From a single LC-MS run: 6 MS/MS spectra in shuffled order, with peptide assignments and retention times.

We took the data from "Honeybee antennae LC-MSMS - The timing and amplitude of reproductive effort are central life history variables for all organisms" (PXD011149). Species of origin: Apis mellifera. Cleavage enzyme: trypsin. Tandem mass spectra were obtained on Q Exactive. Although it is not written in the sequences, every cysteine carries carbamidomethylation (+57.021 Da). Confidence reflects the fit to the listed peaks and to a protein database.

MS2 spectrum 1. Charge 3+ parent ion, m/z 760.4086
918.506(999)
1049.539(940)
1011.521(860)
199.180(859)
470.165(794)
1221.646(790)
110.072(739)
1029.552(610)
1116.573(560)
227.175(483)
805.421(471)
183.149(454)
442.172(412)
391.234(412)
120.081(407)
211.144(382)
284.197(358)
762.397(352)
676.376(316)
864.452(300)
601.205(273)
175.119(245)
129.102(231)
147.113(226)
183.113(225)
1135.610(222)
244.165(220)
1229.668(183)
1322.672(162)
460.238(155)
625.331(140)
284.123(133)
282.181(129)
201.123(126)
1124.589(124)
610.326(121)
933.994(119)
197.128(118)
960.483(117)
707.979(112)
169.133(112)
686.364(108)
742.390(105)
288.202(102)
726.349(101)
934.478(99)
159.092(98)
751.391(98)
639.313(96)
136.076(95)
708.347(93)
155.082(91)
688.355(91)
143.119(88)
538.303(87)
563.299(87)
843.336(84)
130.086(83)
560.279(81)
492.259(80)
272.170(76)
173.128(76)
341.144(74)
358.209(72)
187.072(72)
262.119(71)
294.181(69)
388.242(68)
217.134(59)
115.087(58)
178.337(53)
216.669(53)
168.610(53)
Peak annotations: y1 at 147.113, y2 at 294.181, y3 at 391.234, y4 at 538.303, y5 at 625.331, y6 at 762.397, y9 at 1029.552, y10 at 1116.573, y11 at 1229.668, y18 2+ at 933.994, b2 at 227.175, b3 at 284.197, y1-H2O at 129.102, y1-NH3 at 130.086, a2 at 199.180, int. GEP at 284.123, int. GEPG at 341.144, int. PGIHS at 492.259, Imm-H at 110.072, Imm-F at 120.081
Rank 1: LLGEPGEGPSLLSPGIHSFPFK
Est. probability: 99%
Retention time: 84.2 min

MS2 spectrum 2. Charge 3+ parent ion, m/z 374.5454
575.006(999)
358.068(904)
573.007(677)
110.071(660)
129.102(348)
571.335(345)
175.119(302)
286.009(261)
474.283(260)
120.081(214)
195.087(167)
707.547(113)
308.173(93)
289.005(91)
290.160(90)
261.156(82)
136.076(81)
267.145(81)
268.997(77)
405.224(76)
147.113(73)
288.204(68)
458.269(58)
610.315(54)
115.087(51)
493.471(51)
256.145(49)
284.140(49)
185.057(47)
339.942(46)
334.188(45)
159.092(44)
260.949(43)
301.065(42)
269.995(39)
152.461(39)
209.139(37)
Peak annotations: y1 at 175.119, y2 at 288.204, y3 at 474.283, y4 at 571.335, b2 at 195.087, b3 at 308.173, b3-H2O at 290.160, b5-H2O 2+ at 267.145, Imm-H at 110.071, Imm-W at 159.092
Rank 1: HGLKDPWLR
Est. probability: 99%
Retention time: 52.8 min

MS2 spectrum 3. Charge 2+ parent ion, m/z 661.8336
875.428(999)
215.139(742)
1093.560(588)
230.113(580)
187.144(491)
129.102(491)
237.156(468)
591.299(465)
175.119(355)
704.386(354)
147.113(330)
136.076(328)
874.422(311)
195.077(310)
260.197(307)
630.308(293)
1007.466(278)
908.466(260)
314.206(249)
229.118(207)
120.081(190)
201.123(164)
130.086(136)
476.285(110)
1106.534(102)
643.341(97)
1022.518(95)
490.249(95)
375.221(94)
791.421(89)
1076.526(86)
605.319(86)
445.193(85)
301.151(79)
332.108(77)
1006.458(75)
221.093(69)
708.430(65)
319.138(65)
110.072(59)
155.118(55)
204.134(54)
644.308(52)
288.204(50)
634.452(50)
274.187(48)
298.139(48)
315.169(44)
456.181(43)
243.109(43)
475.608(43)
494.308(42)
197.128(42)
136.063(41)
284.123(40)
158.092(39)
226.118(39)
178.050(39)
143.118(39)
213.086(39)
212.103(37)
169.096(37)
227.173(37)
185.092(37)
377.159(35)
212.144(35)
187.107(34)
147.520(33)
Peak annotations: y1 at 147.113, y2 at 260.197, y3 at 375.221, y4 at 490.249, y5 at 591.299, y6 at 704.386, y8 at 908.466, y9 at 1022.518, y10 at 1093.560, b2 at 230.113, b3 at 301.151, y1-H2O at 129.102, y1-NH3 at 130.086, y10-NH3 at 1076.526, b2-H2O at 212.103, b2-NH3 at 213.086, b3-NH3 at 284.123, int. ANG at 243.109, int. NGF at 319.138, int. TDD at 332.108, int. ITDD at 445.193, Imm-F at 120.081
Rank 1: TQANGFITDDIK
Est. probability: 99%
Retention time: 31.3 min

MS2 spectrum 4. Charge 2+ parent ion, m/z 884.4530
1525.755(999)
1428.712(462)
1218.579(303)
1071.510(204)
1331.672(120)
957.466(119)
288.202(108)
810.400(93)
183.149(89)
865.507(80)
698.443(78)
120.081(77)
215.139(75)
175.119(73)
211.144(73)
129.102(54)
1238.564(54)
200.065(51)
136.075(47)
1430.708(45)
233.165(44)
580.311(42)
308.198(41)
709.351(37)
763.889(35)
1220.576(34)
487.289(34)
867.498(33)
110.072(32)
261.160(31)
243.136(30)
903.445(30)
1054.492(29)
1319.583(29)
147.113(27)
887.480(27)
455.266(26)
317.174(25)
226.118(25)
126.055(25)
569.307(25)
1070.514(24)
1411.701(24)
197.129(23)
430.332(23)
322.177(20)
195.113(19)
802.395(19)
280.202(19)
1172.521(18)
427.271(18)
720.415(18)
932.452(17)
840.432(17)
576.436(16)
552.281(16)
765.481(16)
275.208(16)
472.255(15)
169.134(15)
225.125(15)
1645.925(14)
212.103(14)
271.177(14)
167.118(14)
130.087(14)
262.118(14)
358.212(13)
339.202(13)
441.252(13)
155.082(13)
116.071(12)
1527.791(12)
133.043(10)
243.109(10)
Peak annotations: y1 at 175.119, y2 at 288.202, y4 at 580.311, y5 at 709.351, y6 at 810.400, y7 at 957.466, y8 at 1071.510, y9 at 1218.579, y10 at 1331.672, y11 at 1428.712, y12 at 1525.755, b2 at 243.136, y2-NH3 at 271.177, y8-NH3 at 1054.492, y11-NH3 at 1411.701, b2-H2O at 225.125, b3-H2O at 322.177, a2 at 215.139, int. PP-CO at 167.118, int. LP-CO at 183.149, int. PP at 195.113, int. LP at 211.144, int. LF-CO at 233.165, int. LF at 261.160, int. FN at 262.118, int. LPP at 308.198, int. PLF at 358.212, int. PPLF at 455.266, int. PLFN at 472.255, int. PPLFN at 569.307, Imm-F at 120.081, Imm-Y at 136.075
Rank 1: ELPPLFNFTEYELR
Est. probability: 99%
Retention time: 103.0 min

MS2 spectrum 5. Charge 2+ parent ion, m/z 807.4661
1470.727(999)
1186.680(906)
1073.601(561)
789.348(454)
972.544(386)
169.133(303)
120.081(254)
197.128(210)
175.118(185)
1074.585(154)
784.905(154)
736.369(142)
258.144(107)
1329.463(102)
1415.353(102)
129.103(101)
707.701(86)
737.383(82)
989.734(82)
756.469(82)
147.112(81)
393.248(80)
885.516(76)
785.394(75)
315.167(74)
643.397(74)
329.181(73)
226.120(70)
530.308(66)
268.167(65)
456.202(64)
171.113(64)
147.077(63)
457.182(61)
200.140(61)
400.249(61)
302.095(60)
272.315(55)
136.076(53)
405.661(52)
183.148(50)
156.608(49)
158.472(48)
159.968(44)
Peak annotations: y1 at 175.118, y4 at 530.308, y5 at 643.397, y6 at 756.469, y7 at 885.516, y8 at 972.544, y9 at 1073.601, y10 at 1186.680, b2 at 171.113, b3 at 258.144, b4 at 315.167, int. ASGI at 329.181
Rank 1: VASGILTSEILNQLR
Est. probability: 99%
Retention time: 82.8 min

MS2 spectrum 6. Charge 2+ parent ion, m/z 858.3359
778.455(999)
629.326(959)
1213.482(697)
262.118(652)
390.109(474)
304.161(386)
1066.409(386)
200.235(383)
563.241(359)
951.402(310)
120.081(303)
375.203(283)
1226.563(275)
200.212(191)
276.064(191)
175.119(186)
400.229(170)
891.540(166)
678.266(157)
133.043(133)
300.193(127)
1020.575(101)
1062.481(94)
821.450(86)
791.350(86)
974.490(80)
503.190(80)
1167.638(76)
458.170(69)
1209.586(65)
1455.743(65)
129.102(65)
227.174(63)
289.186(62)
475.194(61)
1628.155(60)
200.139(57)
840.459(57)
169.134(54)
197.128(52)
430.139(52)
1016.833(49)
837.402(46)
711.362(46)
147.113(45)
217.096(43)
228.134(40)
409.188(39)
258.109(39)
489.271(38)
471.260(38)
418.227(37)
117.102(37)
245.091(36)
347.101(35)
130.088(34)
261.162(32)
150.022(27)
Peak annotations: y1 at 175.119, y2 at 304.161, y5 at 563.241, y6 at 678.266, y7 at 791.350, y9 at 1066.409, y10 at 1213.482, b2 at 276.064, b3 at 390.109, b4 at 503.190, a1 at 133.043, a4 at 475.194, int. NIF at 375.203, Imm-F at 120.081
Rank 1: CDNIFDCLDGSDER
Est. probability: 99%
Retention time: 60.3 min